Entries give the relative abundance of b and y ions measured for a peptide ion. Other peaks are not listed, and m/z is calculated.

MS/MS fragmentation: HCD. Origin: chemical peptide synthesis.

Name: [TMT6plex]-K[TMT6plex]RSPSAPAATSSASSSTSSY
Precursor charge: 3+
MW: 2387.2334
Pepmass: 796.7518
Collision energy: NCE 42
mass/charge	I	annotation
182.081	54.00	y1
269.113	34.01	y2
356.145	5.00	y3
372.268	3.00	b2++
415.784	4.00	b3++
507.827	8.00	b5++
543.345	27.00	b6++
591.872	8.00	b7++
627.390	60.01	b8++
662.909	100.00	b9++
713.433	50.98	b10++
756.949	43.99	b11++
800.465	56.98	b12++
835.983	45.00	b13++
879.499	22.00	b14++
923.015	9.00	b15++
966.531	7.00	b16++
1085.683	7.00	b6

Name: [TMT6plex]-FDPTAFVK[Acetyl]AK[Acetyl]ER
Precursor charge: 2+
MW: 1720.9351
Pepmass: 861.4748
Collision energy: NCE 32
mass/charge	I	annotation
175.119	11.00	y1
304.162	1.00	y2
377.239	13.00	b1
474.267	2.00	y3
492.266	100.00	b2
545.304	4.00	y4
589.318	2.00	b3
690.366	2.00	b4
715.410	3.00	y5
761.403	6.00	b5
814.478	4.00	y6
908.472	7.00	b6
961.547	5.00	y7
1007.540	6.00	b7
1032.584	4.00	y8
1133.631	2.00	y9
1177.646	4.00	b8
1230.684	75.98	y10
1248.683	4.00	b9
1345.711	9.00	y11
1418.788	1.00	b10
1547.831	1.00	b11

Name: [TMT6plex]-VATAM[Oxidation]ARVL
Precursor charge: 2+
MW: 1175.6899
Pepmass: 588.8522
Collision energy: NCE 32
mass/charge	I	annotation
132.102	6.00	y1
231.170	29.00	y2
329.239	100.00	b1
387.271	7.00	y3
400.276	37.01	b2
458.309	17.00	y4
473.771	97.02	b7++
501.323	22.00	b3
523.305	31.01	b8++
572.361	41.99	b4
676.381	10.00	y6
719.396	25.00	b5
777.429	14.00	y7
790.433	9.00	b6
848.466	52.00	y8

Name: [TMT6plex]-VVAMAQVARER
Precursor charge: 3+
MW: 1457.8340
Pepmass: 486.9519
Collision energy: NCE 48
mass/charge	I	annotation
175.119	71.00	y1
266.154	2.00	y4++
304.162	15.00	y2
315.688	3.00	y5++
329.239	71.00	b1
379.717	2.00	y6++
428.307	77.98	b2
460.263	1.00	y3
480.756	3.00	y8++
499.344	100.00	b3
516.274	4.00	y9++
531.300	4.00	y4
565.809	4.00	y10++
630.385	29.00	b4
701.422	9.00	b5
758.427	2.00	y6
829.464	5.00	y7
960.504	1.00	y8
1031.542	1.00	y9

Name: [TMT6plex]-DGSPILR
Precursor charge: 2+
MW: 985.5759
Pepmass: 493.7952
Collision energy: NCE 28
mass/charge	I	annotation
175.119	100.00	y1
288.203	5.00	y2
345.197	29.00	b1
402.219	3.00	b2
489.251	27.00	b3
498.340	7.00	y4
585.372	2.00	y5
586.303	2.00	b4
642.393	35.01	y6
699.387	68.02	b5
812.472	46.00	b6

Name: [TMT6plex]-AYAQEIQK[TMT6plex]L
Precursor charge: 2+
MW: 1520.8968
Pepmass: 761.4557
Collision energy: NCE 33
mass/charge	I	annotation
301.207	95.02	b1
464.271	64.99	b2
489.360	48.00	y2
535.308	47.00	b3
617.418	54.00	y3
663.366	36.01	b4
695.908	100.00	b8++
730.502	49.00	y4
792.409	71.00	b5
859.545	30.00	y5
905.493	35.01	b6
987.604	31.01	y6
1033.552	24.00	b7
1058.641	32.01	y7
1221.704	37.01	y8

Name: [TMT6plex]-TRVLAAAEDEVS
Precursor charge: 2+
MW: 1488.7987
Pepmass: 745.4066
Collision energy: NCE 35
mass/charge	I	annotation
106.050	1.00	y1
205.118	5.00	y2
421.276	4.00	b6++
456.795	6.00	b7++
487.319	1.00	b2
521.316	13.00	b8++
578.830	100.00	b9++
643.351	81.01	b10++
692.885	13.00	b11++
770.509	2.00	b5
841.546	4.00	b6
912.583	3.00	b7
1041.625	4.00	b8
1156.652	11.00	b9
1285.695	7.00	b10

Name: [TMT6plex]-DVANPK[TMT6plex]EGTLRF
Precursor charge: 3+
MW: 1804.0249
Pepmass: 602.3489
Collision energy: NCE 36
mass/charge	I	annotation
166.086	21.00	y1
322.187	8.00	y2
345.197	73.00	b1
435.271	5.00	y3
444.266	47.00	b2
515.303	81.98	b3
536.319	5.00	y4
542.332	60.01	b6++
588.851	77.00	y8++
593.341	79.98	y5
606.853	81.01	b7++
629.346	100.00	b4
635.364	46.00	b8++
645.872	28.00	y9++
681.391	40.99	y10++
685.888	77.00	b9++
722.383	22.00	y6
730.925	91.99	y11++
742.430	60.99	b10++
1079.641	5.00	y7
1176.694	21.00	y8
1290.737	7.00	y9
1361.774	7.00	y10

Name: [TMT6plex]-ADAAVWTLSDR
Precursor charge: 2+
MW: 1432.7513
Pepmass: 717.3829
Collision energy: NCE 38
mass/charge	I	annotation
175.119	100.00	y1
290.146	5.00	y2
301.207	16.00	b1
377.178	6.00	y3
416.234	56.01	b2
487.271	18.99	b3
490.262	5.00	y4
558.308	46.00	b4
591.310	5.00	y5
657.377	48.00	b5
777.389	7.00	y6
843.456	9.00	b6
876.457	4.00	y7
944.504	7.00	b7
947.495	4.00	y8
1018.532	20.00	y9
1057.588	1.00	b8
1133.559	6.00	y10
1259.647	4.00	b10

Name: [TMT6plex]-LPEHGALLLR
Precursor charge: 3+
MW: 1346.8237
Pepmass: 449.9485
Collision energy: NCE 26
mass/charge	I	annotation
175.119	11.00	y1
288.203	4.00	y2
343.254	17.00	b1
353.708	66.02	b4++
382.219	43.99	b5++
390.248	37.99	y7++
401.287	10.00	y3
417.737	30.00	b6++
440.307	2.00	b2
474.279	18.01	b7++
503.296	10.00	y9++
514.371	22.00	y4
530.821	7.00	b8++
569.350	89.99	b3
585.408	26.00	y5
642.430	100.00	y6
706.409	1.00	b4
779.489	6.00	y7

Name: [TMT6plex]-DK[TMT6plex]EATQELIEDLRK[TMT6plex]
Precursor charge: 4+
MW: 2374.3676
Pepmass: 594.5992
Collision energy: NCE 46
mass/charge	I	annotation
266.692	4.00	y2++
323.234	100.00	y3++
345.197	16.00	b1
351.731	3.00	b2++
376.276	37.01	y1
380.748	6.00	y4++
416.252	18.01	b3++
451.771	16.00	b4++
501.811	5.00	y6++
502.295	18.99	b5++
558.353	6.00	y7++
566.324	32.01	b6++
630.845	50.98	b7++
645.461	10.00	y3
677.733	1.00	y13+++
686.904	2.00	y9++
687.387	11.00	b8++
702.455	1.00	b2
737.427	1.00	y10++
743.930	1.00	b9++
760.488	2.00	y4
772.946	2.00	y11++
831.498	3.00	b3
837.467	1.00	y12++
865.964	2.00	b11++
889.530	3.00	y5
902.535	2.00	b4
1002.615	2.00	y6
1003.582	3.00	b5
1115.699	2.00	y7
1131.641	1.00	b6
1244.741	1.00	y8
1260.684	2.00	b7
1373.768	1.00	b8

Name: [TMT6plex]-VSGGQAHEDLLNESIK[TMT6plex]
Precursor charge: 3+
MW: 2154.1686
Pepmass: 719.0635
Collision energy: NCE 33
mass/charge	I	annotation
329.239	2.53	b1
376.276	17.72	y1
433.738	18.98	b7++
489.360	7.59	y2
498.259	20.25	b8++
530.314	1.27	b4
555.773	100.00	b9++
576.392	17.72	y3
612.315	36.72	b10++
658.372	10.13	b5
668.857	11.40	b11++
705.434	12.66	y4
713.891	3.80	y10++
725.878	10.13	b12++
729.409	22.79	b6
790.399	8.86	b13++
819.477	26.59	y5
833.915	2.53	b14++
866.468	3.80	b7
932.561	12.66	y6
995.511	1.27	b8
1045.646	3.80	y7
1160.672	5.06	y8
1289.715	3.80	y9